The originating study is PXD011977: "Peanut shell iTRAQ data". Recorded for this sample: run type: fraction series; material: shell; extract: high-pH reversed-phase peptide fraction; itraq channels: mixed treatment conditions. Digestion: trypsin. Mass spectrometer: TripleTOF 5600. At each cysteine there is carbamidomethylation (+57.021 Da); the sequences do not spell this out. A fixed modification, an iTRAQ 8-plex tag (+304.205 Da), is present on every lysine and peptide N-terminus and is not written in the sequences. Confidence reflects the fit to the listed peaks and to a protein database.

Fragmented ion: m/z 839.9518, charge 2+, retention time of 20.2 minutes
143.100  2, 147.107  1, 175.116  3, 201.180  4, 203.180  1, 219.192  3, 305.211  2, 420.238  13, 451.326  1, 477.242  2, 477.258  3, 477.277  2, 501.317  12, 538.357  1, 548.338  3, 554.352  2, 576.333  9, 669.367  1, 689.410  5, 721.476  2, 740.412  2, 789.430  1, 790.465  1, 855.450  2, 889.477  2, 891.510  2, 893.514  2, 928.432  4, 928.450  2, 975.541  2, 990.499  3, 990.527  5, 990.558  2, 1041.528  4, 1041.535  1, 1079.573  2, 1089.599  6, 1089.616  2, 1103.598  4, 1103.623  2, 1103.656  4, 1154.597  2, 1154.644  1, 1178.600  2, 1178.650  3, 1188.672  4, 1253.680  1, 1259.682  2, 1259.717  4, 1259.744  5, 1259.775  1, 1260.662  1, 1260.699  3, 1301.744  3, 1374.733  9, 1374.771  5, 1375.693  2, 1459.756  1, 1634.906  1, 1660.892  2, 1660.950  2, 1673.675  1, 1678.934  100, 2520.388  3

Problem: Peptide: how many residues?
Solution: The peptide is 13 residues long.

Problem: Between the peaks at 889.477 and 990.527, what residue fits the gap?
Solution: The gap comes to 101.050. The residue that fits is threonine (T), residue mass 101.048.

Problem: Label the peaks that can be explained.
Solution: [(175.116, "y1"), (501.317, "y4"), (889.477, "y8"), (990.527, "y9"), (1103.598, "y10"), (1259.682, "y12"), (420.238, "b1"), (477.258, "b2"), (576.333, "b3"), (689.410, "b4"), (790.465, "b5"), (891.510, "b6"), (1178.600, "b9"), (548.338, "a3"), (305.211, "intact tag")]

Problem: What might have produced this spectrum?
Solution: DGVITTATDLNVR
Est. probability: 99%

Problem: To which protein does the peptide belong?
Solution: Miraculin (Ahy_B05g074359, A0A444YYM6), residues 105 to 117.

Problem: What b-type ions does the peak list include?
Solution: b1, b2, b3, b4, b5, b6 and b9.

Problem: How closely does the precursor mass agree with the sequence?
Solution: Taking 839.9675 as the calculated m/z, the error equals -18.7 ppm.

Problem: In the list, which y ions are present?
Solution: y1, y4, y8, y9, y10 and y12.